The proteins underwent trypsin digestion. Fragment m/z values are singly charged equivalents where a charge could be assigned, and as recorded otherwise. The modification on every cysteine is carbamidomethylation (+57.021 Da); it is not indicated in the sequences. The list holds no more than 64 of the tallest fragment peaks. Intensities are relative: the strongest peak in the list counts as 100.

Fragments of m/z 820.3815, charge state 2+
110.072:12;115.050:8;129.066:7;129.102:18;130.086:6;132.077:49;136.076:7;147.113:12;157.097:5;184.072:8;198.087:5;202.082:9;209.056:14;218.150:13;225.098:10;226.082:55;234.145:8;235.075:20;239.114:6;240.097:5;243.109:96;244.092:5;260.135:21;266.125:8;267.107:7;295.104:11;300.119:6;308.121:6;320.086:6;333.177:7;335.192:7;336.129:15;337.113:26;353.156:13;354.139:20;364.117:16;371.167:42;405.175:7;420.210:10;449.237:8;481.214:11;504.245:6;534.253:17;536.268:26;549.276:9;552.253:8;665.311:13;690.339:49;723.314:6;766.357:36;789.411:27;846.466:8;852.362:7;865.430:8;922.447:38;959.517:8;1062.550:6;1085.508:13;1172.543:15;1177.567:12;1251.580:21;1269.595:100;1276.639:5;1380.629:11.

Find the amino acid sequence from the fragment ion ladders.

The neutral mass is 1638.748 Da for the 2+ precursor at m/z 820.3815.

y ions in order from the C-terminus, measured from water plus a proton (19.018):
y1 147.113: +128.095 = K
y2 234.145: +87.032 = S
y3 335.192: +101.047 = T
y4 449.237: +114.045 = N
y5 536.268: +87.031 = S
y6 665.311: +129.043 = E
y7 766.357: +101.046 = T
y8 865.430: +99.073 = V
y9 922.447: +57.017 = G
y10 1085.508: +163.061 = Y
y11 1172.543: +87.035 = S
y12 1269.595: +97.052 = P
Mass difference, last y ion to MH+: 370.16 = an open gap

We read the b series from the N-terminus, starting from a proton (1.007):
b2 243.109: +242.102 = possibly N + Q (order not shown)
b3 371.167: +128.058 = Q

Result: (242.102 Da)QPSYGVTESNTSK, incomplete where a mass is shown.

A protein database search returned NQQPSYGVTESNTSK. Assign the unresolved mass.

242.102 Da is NQ, whose residues add up to 242.102.
The whole peptide comes to 1638.749 Da, against 1638.748 measured.

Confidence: 0.99
Interpreted peaks: y1-H2O = 129.102; y1-NH3 = 130.086; imm. Y = 136.076; y1 = 147.113; int GV = 157.097; int SN-H2O = 184.072; int SN = 202.082; b2-H2O = 225.098; b2-NH3 = 226.082; y2 = 234.145; b2 = 243.109; y3 = 335.192; b3-H2O = 353.156; b3-NH3 = 354.139; b3 = 371.167; int PSYG = 405.175; y4 = 449.237; int PSYGV = 504.245; y10-H2O^2 = 534.253; y5 = 536.268; y6 = 665.311; y7 = 766.357; y8 = 865.430; y9 = 922.447; y10 = 1085.508; y11 = 1172.543; y12-H2O = 1251.580; y12 = 1269.595; y13-NH3 = 1380.629